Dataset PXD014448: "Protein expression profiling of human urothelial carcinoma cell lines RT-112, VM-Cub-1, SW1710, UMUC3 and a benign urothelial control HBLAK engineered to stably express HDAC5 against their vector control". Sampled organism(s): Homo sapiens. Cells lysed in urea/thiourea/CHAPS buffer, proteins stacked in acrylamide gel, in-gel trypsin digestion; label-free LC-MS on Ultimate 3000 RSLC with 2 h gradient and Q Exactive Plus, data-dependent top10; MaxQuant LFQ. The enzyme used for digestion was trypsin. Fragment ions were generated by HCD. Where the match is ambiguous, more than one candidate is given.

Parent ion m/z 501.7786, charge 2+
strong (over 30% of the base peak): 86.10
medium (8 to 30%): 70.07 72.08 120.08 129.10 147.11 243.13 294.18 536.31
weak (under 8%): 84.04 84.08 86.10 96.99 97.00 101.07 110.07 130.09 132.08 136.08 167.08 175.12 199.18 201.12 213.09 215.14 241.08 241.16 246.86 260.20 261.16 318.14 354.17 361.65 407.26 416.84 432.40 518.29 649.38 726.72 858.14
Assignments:
| m/z | ion |
|---|---|
| 147.11 | y1 |
| 294.18 | y2 |
| 407.26 | y3 |
| 536.31 | y4 |
| 649.38 | y5 |
| 241.08 | b2 |
| 354.17 | b3 |
| 129.10 | y1-H2O |
| 130.09 | y1-NH3 |
| 518.29 | y4-H2O |
| 84.04 | a1 |
| 213.09 | a2 |
| 215.14 | int EL-CO |
| 243.13 | int EL |
| 261.16 | int LF |
| 84.08 | imm(K-NH3) |
| 86.10 | imm(L/I) |
| 101.07 | imm(Q) |
| 120.08 | imm(F) |
Rank 1: [Gln->pyro-Glu]-QELLELFK
Certainty: firm, 99%
Modifications: cyclisation to pyroglutamate on the N-terminus
Molecular formula: C48H75N9O14
Calculated mass: 1001.5433 Da
Precursor error: -0.7 ppm
Matched intensity: 75%
Species: Homo sapiens
Precursor neutral mass: 1001.543 Da
Order not shown by the fragments: Q1-E2